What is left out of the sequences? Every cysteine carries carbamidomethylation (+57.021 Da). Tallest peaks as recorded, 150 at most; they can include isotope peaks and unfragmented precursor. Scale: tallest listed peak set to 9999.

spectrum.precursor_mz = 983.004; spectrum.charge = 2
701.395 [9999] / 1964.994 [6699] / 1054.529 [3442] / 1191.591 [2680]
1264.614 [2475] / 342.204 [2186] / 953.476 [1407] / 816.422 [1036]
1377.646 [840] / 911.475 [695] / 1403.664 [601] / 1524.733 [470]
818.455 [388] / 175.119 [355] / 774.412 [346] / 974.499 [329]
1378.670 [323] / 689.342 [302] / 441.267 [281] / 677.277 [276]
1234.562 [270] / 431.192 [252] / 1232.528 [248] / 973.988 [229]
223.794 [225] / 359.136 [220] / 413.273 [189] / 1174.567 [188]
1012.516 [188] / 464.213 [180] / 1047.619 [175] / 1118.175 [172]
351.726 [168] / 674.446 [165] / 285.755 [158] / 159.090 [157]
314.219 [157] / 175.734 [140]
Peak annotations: {"159.090": "immonium W", "175.119": "y1+", "342.204": "b3+", "413.273": "a4+", "441.267": "b4+", "689.342": "y11++", "701.395": "y6+", "774.412": "b6+", "816.422": "y7+", "911.475": "b7+", "953.476": "y8+", "973.988": "prec-H2O++", "974.499": "prec-NH3++", "1012.516": "b8+", "1054.529": "y9+", "1174.567": "y10-NH3+", "1191.591": "y10+", "1264.614": "b10+", "1377.646": "y11+", "1524.733": "y12+", "1964.994": "prec+"}
Ranked matches:
  LLDVFWHTHDPTTLNR | 99%
Theoretical neutral mass: 1963.9904 Da
Matched intensity: 89%
Protein: Peptide methionine sulfoxide reductase MsrA (msrA, A0A060HLH1)
Species: Nitrososphaera viennensis
Precursor neutral mass: 1963.993 Da
Order taken from the database: L1-D3, P11-N15

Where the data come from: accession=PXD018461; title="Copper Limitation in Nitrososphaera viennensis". Sample from Nitrososphaera viennensis EN76. Digestion of the proteins employed trypsin. The experiment used Q Exactive Plus as its mass spectrometer. Fragment m/z values are singly charged equivalents where a charge could be assigned, and as recorded otherwise.